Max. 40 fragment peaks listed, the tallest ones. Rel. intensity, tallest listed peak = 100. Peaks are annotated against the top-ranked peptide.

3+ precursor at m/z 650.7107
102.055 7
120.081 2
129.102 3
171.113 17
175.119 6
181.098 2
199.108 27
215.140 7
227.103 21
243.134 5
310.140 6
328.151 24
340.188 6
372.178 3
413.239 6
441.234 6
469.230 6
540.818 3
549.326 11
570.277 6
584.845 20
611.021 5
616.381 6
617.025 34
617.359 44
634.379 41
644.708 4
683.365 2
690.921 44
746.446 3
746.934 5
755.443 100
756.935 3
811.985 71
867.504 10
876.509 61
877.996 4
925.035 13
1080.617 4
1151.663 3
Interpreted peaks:
m/z 175.119: y(1) +R
m/z 616.381: y(5)
m/z 549.326: y(9)++
m/z 584.845: y(10)++ +A
m/z 634.379: y(11)++ +V
m/z 690.921: y(12)++ +I
m/z 755.443: y(13)++ +E
m/z 811.985: y(14)++ +I
m/z 876.509: y(15)++ +E
m/z 925.035: y(16)++ +P
m/z 617.025: y(16)+++
m/z 199.108: b(2) +TP
m/z 328.151: b(3) +E
m/z 441.234: b(4) +I
m/z 570.277: b(5) +E
m/z 683.365: b(6) +I
m/z 1080.617: y(9)-NH3
m/z 540.818: y(9)-NH3++
m/z 1151.663: y(10)-NH3
m/z 746.934: y(13)-NH3++
m/z 867.504: y(15)-H2O++
m/z 181.098: b(2)-H2O
m/z 310.140: b(3)-H2O
m/z 171.113: a(2)
m/z 413.239: a(4)
m/z 644.708: precursor-H2O+++
m/z 215.140: int(LT)
m/z 227.103: int(PE)
m/z 243.134: int(EI)
m/z 340.188: int(PEI)
m/z 372.178: int(EIE)
m/z 469.230: int(PEIE)
m/z 102.055: imm(E)
m/z 617.359: y(16)+++ isotope
Likeliest peptide: TPEIEIVAPIRDLNLTR
Confidence: secure
PTMs: none | Formula: C86H148N24O27 | Error: +8.0 ppm | Protein's organism: Methanococcus maripaludis | Neutral mass: 1949.110 Da

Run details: The study's record names Nitratidesulfovibrio vulgaris str. Hildenborough and Methanococcus maripaludis S2. Experimental condition: treatment: monoculture; material: whole cells; medium: CCMA medium, anaerobic, 37 °C; time: stationary phase. Proteins were digested with trypsin. The mass spectrometer used was Orbitrap Exploris 480, with HCD as the fragmentation method.